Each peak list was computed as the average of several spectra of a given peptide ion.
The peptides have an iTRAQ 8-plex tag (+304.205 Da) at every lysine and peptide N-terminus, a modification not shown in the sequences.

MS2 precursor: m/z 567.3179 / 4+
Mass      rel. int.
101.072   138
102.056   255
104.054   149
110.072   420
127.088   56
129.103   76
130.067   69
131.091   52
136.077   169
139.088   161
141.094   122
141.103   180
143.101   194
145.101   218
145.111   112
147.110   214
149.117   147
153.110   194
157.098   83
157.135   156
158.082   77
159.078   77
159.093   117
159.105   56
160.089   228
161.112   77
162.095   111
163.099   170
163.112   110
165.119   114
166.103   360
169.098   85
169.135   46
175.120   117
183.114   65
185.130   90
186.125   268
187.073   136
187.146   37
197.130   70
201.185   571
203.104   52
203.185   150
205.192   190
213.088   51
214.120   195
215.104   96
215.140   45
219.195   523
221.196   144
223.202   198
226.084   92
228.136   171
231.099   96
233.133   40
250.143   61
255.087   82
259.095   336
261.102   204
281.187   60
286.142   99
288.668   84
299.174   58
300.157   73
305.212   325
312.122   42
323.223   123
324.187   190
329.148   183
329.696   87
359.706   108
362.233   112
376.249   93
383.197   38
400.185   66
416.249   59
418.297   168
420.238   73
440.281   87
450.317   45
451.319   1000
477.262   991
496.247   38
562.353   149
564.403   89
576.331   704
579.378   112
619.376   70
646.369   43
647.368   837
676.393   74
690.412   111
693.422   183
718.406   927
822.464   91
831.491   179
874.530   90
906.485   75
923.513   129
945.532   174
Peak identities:
* 451.319 = y1
* 579.378 = y2
* 693.422 = y3
* 822.464 = y4
* 923.513 = y5
* 362.233 = b1
* 477.262 = b2
* 576.331 = b3
* 647.368 = b4
* 718.406 = b5
* 831.491 = b6
* 945.532 = b7
* 562.353 = y2-NH3
* 676.393 = y3-NH3
* 906.485 = y5-NH3
* 619.376 = a4
* 690.412 = a5
* 286.142 = internal DVA
* 299.174 = internal ALN
* 300.157 = internal DAL
* 329.148 = internal NVD
* 400.185 = internal NVDA
* 101.072 = immonium Q
* 102.056 = immonium E
* 305.212 = tag ion
Peptide call: GDVAALNVDALTENQK
Est. probability: 99%
Mods: only the fixed ones
Molecular formula: C83[13C]14H164N26[15N]2O33
Explained intensity: 42%
Backbone bonds with an ion: 12 of 15
From protein: Leucine--tRNA ligase (leuS, P07813)
Location: 684-699
Organism: Escherichia coli
Order not shown by the fragments: V8-L11

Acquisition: Source organism: Escherichia coli. Fragmentation was carried out by HCD.